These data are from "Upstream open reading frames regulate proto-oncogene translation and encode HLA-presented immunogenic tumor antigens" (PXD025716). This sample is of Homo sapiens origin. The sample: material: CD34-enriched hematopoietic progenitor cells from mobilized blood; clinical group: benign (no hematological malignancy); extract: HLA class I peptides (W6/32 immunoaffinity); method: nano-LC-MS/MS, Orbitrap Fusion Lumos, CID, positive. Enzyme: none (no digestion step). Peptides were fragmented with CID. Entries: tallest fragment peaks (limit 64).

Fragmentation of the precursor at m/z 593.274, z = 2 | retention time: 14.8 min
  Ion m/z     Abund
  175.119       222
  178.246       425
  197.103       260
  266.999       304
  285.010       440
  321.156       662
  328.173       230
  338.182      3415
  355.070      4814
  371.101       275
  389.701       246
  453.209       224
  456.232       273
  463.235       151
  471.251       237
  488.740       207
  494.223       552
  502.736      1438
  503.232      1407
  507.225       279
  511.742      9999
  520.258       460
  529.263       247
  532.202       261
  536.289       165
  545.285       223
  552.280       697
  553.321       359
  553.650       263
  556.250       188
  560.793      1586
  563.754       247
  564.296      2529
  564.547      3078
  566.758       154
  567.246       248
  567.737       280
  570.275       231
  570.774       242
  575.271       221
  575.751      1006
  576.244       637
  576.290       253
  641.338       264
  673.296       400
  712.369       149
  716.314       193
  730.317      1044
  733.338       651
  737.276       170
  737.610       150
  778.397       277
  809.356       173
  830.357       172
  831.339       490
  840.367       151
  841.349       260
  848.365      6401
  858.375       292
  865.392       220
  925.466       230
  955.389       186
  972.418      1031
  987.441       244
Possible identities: {"GRNQGGYDRY": "99%"}
Molecular formula: C49H72N18O17 | Calculated mass: 1184.5323 Da | Explained intensity: 36% | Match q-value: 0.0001 | Source protein: RNA-binding protein 3 (RBM3, P98179) | Organism: Homo sapiens | Observed mass: 1184.533 Da | Residues whose order the peaks leave open: G1-R2
Peak annotations: 197.103 (b2-NH3), 321.156 (y2-NH3), 328.173 (b3), 338.182 (y2), 453.209 (y3), 456.232 (b4), 494.223 (b9-NH3^2), 502.736 (b9^2), 556.250 (y9-NH3^2), 570.275 (b6), 673.296 (y5), 716.314 (b7-NH3), 730.317 (y6), 733.338 (b7), 830.357 (b8-H2O), 831.339 (b8-NH3), 840.367 (y7-H2O), 841.349 (y7-NH3), 848.365 (b8), 858.375 (y7), 955.389 (y8-NH3), 972.418 (y8), 987.441 (b9-NH3)